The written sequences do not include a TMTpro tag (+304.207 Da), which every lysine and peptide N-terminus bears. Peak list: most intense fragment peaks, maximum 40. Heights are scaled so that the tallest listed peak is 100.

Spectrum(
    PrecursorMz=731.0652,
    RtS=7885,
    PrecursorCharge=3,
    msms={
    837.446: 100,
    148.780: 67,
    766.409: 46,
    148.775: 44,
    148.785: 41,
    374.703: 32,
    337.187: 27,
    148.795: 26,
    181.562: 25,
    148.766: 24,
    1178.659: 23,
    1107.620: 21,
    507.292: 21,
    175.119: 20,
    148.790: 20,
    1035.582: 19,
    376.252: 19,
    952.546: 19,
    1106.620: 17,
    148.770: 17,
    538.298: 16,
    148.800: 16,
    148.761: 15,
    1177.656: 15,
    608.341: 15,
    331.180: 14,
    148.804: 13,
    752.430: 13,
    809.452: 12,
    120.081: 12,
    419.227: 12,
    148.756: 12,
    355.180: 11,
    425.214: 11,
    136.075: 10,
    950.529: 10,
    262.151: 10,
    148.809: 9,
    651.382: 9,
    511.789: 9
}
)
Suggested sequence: AMTTGAIAAM(ox)LSTILYSR [very high, 99%]
Modified residues: oxidation on M10; Explained intensity: 46%; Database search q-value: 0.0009; Organism: Homo sapiens
Ion assignments: y1 = 175.119; y2 = 262.151; y3 = 425.214; y4 = 538.298; y5 = 651.382; y6 = 752.430; y8 = 952.546; b1 = 376.252; b2 = 507.292; b3 = 608.341; b5 = 766.409; b6 = 837.446; b7 = 950.529; y9-CH4SO = 1035.582; y10-CH4SO = 1106.620; y11-CH4SO = 1177.656; a6 = 809.452; imm(Y) = 136.075; y10-CH4SO 13C = 1107.620

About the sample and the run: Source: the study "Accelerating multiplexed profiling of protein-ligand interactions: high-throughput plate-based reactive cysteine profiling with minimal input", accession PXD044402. The sample was prepared from Homo sapiens. The digest was prepared with trypsin. Mass spectrometer Orbitrap Eclipse, fragmentation HCD.